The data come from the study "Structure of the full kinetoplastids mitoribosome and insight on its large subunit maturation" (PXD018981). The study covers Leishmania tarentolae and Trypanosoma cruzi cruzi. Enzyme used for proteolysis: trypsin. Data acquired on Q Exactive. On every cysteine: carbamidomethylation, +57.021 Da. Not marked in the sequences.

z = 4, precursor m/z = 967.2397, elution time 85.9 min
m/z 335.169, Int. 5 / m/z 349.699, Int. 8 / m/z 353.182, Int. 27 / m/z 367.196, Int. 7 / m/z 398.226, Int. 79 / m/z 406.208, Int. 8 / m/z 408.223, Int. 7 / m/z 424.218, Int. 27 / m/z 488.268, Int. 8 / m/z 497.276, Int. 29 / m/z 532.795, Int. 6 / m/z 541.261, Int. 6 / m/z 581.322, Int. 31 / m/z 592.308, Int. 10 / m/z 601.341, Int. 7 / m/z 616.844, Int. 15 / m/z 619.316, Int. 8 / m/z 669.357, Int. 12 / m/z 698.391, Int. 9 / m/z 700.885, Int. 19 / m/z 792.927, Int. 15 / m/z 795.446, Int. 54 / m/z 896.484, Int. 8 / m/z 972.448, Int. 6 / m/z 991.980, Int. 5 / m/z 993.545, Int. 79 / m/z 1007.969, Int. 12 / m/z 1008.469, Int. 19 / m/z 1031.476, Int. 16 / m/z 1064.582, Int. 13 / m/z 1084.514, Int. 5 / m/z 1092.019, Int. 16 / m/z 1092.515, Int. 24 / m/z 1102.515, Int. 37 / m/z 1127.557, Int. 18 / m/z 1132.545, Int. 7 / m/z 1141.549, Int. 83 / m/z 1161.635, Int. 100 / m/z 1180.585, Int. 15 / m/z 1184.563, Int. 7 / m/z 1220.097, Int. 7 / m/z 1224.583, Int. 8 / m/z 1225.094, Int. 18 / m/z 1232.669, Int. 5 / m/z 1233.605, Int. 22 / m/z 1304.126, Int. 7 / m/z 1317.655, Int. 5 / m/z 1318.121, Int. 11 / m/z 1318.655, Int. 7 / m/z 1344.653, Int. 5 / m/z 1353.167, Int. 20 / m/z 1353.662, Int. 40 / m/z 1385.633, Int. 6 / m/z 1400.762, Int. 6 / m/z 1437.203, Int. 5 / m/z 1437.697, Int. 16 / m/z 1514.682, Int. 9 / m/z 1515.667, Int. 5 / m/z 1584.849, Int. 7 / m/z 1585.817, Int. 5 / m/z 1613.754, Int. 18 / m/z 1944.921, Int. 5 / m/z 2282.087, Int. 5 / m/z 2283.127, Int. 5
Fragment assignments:
y6 601.341
y7 698.391
y7(2+) 349.699
y8 795.446
y8(2+) 398.226
y9 896.484
y10 993.545
y10(2+) 497.276
y11 1064.582
y11(2+) 532.795
y12 1161.635
y12(2+) 581.322
y13 1232.669
y13(2+) 616.844
y15 1400.762
y15(2+) 700.885
y17 1584.849
y17(2+) 792.927
b5 619.316
b9 1031.476
b10 1102.515
b13 1385.633
b14 1514.682
b15 1613.754
b18(2+) 972.448
b19(2+) 1007.969
b21(2+) 1092.019
b22 2282.087
b22(2+) 1141.549
b27(2+) 1353.167
b29(2+) 1437.203
y10-H2O(2+) 488.268
b10-H2O 1084.514
b22-H2O(2+) 1132.545
b24-H2O(2+) 1224.583
b27-NH3(2+) 1344.653
PSPA internal 353.182
PAPT internal 367.196
PAAPA internal 408.223
PSPAA internal 424.218
b19(2+) isotope 1008.469
b21(2+) isotope 1092.515
b24-H2O(2+) isotope 1225.094
b27(2+) isotope 1353.662
b29(2+) isotope 1437.697
Ranked matches:
1. LADYRPEGEAPGEEVKSDAPAVPSPAAPAPTPPPSGGKR (confidence 99%)
PTMs: none
Theoretical neutral mass: 3864.9282 Da
Explained intensity: 85%
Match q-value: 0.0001
Organism: Trypanosoma cruzi
Residues the ladder does not order: L1-R5, P6-E9, P11-E13, K16-D18, P20-A21, P23-S24, P25-A26, P34-R39